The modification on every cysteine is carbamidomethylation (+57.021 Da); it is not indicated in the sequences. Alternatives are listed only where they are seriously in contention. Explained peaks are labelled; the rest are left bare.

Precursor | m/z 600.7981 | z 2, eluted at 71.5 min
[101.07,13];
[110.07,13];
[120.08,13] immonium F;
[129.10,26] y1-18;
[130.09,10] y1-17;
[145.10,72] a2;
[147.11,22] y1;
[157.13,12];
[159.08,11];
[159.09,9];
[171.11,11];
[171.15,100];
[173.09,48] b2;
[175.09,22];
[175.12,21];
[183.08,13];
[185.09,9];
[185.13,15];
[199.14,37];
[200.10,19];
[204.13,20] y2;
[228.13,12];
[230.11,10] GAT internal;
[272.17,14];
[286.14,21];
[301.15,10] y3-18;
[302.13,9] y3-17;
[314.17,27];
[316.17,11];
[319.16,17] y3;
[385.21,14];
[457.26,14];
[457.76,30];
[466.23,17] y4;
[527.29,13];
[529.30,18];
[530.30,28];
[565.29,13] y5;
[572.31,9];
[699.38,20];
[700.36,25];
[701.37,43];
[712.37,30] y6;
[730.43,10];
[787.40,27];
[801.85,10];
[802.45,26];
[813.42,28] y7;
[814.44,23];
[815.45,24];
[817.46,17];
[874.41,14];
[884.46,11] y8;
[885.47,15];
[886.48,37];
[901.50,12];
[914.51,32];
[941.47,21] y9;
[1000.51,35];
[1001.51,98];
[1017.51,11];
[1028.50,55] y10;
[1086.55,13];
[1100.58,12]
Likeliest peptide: TASGATFVFDGK [99%]
Mods: none
Molecular formula: C54H81N13O18
Monoisotopic mass: 1199.5823 Da
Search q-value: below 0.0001
Residues the ladder does not order: T1-A2

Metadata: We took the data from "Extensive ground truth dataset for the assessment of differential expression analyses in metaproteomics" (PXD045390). The digesting enzyme was trypsin. Instrument and fragmentation method: Orbitrap Exploris 480, HCD.